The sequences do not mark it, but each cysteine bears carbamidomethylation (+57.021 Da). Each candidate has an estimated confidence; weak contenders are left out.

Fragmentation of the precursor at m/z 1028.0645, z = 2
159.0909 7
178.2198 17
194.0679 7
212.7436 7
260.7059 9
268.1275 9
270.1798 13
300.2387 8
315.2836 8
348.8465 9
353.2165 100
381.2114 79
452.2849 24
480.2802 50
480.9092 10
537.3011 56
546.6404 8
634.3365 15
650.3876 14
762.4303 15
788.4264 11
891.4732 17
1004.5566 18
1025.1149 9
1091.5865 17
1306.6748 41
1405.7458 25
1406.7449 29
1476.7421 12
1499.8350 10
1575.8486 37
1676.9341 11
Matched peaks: 353.22 -> a4+, 381.21 -> b4+, 537.30 -> b6+, 480.28 -> b5+, 1306.67 -> y12+, 1575.85 -> y15+, 1406.74 -> y13+ isotope, 1405.75 -> y13+, 452.28 -> a5+, 1004.56 -> y9+, 891.47 -> y8+, 1091.59 -> y10+, 634.34 -> y6+, 762.43 -> y7+, 650.39 -> b7+, 270.18 -> internal-GVI, 788.43 -> y15++, 268.13 -> b3+
Shortlist:
#1 [Gln->pyro-Glu]-QGVIVGIVSQSLEKAESTVK 99%
Elemental formula: C90H155N23O31 | Calculated mass: 2054.1259 Da | Precursor mass error: -5.6 ppm | Share of listed intensity explained: 81% | Observed mass: 2054.114 Da | Residues whose order the peaks leave open: Q1-V3, S9-Q10, A15-K20

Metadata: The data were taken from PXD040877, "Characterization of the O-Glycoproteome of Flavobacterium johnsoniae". The sample comes from Flavobacterium johnsoniae UW101. Sample conditions: strain: UW101; material: soluble fraction; extract: SDS-PAGE gel bands, trypsin digest. For digestion, trypsin was used. Instrument = Orbitrap Fusion Lumos.